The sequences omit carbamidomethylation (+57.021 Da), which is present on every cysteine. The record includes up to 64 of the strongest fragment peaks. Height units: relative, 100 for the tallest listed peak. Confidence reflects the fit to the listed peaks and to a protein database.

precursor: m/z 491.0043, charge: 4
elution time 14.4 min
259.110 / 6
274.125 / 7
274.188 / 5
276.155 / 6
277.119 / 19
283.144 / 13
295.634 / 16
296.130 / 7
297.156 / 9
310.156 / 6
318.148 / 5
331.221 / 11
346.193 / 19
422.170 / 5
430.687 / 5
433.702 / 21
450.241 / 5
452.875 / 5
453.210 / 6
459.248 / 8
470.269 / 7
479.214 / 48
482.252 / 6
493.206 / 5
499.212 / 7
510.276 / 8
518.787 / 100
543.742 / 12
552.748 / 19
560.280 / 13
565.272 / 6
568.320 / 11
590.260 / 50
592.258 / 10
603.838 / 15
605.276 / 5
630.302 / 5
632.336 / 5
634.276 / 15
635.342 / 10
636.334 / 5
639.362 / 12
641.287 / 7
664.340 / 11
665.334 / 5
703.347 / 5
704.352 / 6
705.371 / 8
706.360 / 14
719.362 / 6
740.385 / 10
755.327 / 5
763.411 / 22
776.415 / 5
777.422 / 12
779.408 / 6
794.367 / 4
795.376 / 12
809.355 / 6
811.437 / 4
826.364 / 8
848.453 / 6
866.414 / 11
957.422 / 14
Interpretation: NAPAQSDAAVPALTHADRR (prob. 0.90)
Calculated mass: 1959.9875 Da
Organism: Myxococcus xanthus
Peak assignments:
259.110 / 6 unassigned
274.125 / 7 unassigned
274.188 / 5 unassigned
276.155 / 6 unassigned
277.119 / 19 unassigned
283.144 / 13 b3
295.634 / 16 unassigned
296.130 / 7 unassigned
297.156 / 9 internal PAQ
310.156 / 6 unassigned
318.148 / 5 unassigned
331.221 / 11 y2
346.193 / 19 y9 3+
422.170 / 5 unassigned
430.687 / 5 unassigned
433.702 / 21 unassigned
450.241 / 5 unassigned
452.875 / 5 unassigned
453.210 / 6 unassigned
459.248 / 8 unassigned
470.269 / 7 y8 2+
479.214 / 48 unassigned
482.252 / 6 unassigned
493.206 / 5 unassigned
499.212 / 7 internal PAQSD
510.276 / 8 y9-NH3 2+
518.787 / 100 y9 2+
543.742 / 12 unassigned
552.748 / 19 unassigned
560.280 / 13 unassigned
565.272 / 6 unassigned
568.320 / 11 y10 2+
590.260 / 50 unassigned
592.258 / 10 unassigned
603.838 / 15 y11 2+
605.276 / 5 unassigned
630.302 / 5 unassigned
632.336 / 5 unassigned
634.276 / 15 unassigned
635.342 / 10 unassigned
636.334 / 5 y5-H2O
639.362 / 12 y12 2+
641.287 / 7 unassigned
664.340 / 11 unassigned
665.334 / 5 unassigned
703.347 / 5 unassigned
704.352 / 6 unassigned
705.371 / 8 unassigned
706.360 / 14 unassigned
719.362 / 6 unassigned
740.385 / 10 y14 2+
755.327 / 5 b8
763.411 / 22 unassigned
776.415 / 5 unassigned
777.422 / 12 unassigned
779.408 / 6 unassigned
794.367 / 4 unassigned
795.376 / 12 unassigned
809.355 / 6 b9-NH3
811.437 / 4 unassigned
826.364 / 8 b9
848.453 / 6 unassigned
866.414 / 11 unassigned
957.422 / 14 unassigned
Probable second peptide in the scan: EFIPACDK/2 at m/z 490.23, with b2 277.119, y3 422.170, y4 493.206, y5 590.260, y6 703.347

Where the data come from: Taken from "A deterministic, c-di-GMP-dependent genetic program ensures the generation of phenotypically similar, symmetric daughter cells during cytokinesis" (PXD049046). In terms of species, the sample is from Myxococcus xanthus. Sample details: material: cells; treatment: biotin 100 µM and cephalexin 35 µg/ml; time: 4 h; medium: 1% CTT liquid medium; extract: streptavidin enrichment of biotinylated proteins, on-bead tryptic digest. Proteins were subjected to digestion with trypsin. Spectra were recorded on Orbitrap Exploris 480 using HCD fragmentation.